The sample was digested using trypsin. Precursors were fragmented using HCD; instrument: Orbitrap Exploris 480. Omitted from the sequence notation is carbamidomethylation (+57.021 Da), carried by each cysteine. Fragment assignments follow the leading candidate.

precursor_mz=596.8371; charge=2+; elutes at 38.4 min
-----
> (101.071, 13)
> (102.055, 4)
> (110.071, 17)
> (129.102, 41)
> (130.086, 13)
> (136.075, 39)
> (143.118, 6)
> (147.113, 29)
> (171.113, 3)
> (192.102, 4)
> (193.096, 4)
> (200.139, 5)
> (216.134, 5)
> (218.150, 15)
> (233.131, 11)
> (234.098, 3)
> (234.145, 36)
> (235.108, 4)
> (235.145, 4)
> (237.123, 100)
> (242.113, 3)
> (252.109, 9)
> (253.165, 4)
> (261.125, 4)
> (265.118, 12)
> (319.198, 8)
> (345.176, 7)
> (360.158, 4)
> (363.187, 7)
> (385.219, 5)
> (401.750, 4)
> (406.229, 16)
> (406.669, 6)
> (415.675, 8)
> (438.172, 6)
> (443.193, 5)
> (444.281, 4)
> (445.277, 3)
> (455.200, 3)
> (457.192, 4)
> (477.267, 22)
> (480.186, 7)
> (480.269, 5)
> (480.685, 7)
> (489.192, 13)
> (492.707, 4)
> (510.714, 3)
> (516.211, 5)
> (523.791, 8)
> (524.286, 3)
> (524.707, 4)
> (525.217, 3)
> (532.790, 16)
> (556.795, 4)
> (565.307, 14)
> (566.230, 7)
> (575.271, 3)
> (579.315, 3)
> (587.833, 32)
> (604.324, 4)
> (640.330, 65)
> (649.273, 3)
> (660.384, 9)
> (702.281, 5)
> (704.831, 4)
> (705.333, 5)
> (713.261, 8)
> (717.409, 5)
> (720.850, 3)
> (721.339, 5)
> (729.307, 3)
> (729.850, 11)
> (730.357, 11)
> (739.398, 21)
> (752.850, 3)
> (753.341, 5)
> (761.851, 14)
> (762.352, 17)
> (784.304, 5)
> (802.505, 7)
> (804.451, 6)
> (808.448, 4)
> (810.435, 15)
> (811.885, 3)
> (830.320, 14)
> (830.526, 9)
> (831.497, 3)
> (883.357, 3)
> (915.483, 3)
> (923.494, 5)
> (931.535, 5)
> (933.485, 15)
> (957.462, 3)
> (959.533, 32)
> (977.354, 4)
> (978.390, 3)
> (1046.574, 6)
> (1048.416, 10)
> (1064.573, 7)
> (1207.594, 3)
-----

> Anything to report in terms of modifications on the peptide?
The answer is no.

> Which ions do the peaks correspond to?
147.113: y1 +K | 234.145: y2 +S | 363.187: y3 +E | 808.448: y7 | 923.494: y8 +D | 385.219: b3 +IRD | 660.384: b5 +FK | 717.409: b6 +G | 959.533: b8 +IE | 480.269: b8(2+) | 1046.574: b9 +S | 523.791: b9(2+) | 129.102: y1-H2O | 130.086: y1-NH3 | 216.134: y2-H2O | 345.176: y3-H2O | 253.165: b2-NH3 | 931.535: a8 | 587.833: precursor-H2O(2+) | 102.055: imm E

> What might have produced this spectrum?
  IRDFKGIESK | 99%
Probable co-eluting peptide: TYGGHGEQM[Oxidation]AVYASTAK (3+), giving 218.150: y2 | 265.118: b2 | 319.198: y3 | 406.229: y4 | 477.267: y5 | 640.330: y6 | 702.281: b7 | 739.398: y7 | 810.435: y8 | 1048.416: b10